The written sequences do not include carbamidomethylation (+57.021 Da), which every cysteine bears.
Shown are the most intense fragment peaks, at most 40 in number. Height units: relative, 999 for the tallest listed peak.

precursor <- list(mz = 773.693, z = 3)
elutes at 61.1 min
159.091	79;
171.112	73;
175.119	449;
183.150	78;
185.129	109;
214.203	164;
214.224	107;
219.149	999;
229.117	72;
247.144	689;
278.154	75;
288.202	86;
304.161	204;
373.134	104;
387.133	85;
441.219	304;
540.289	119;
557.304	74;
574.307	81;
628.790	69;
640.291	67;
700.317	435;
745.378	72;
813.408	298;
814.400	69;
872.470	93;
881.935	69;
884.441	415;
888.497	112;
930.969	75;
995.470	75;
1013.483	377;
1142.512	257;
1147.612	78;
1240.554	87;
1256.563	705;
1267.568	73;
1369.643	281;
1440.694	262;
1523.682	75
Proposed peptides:
1. VFIDEQM[Oxidation]ALNEEALCVHER [99%]
Mods: oxidation on M7
Calculated monoisotopic mass: 2318.0671 Da
Matched intensity: 78%
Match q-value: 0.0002
Organism: Dreissena polymorpha
Residues whose order the peaks leave open: V1-F2, I3-M7
Fragment annotation: 175.12 [y(1)], 185.13 [int(AL)], 219.15 [a(2)], 229.12 [int(ID)], 247.14 [b(2)], 304.16 [y(2)], 373.13 [int(DEQ)], 441.22 [y(3)], 540.29 [y(4)], 628.79 [y(10)(2+)], 700.32 [y(5)], 813.41 [y(6)], 884.44 [y(7)], 995.47 [y(8)-18], 1013.48 [y(8)], 1142.51 [y(9)], 1256.56 [y(10)], 1369.64 [y(11)], 1440.69 [y(12)]

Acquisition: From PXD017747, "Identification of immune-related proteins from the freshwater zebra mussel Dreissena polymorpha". This sample is of Dreissena polymorpha origin. The protease here was trypsin. MS instrument: Q Exactive HF.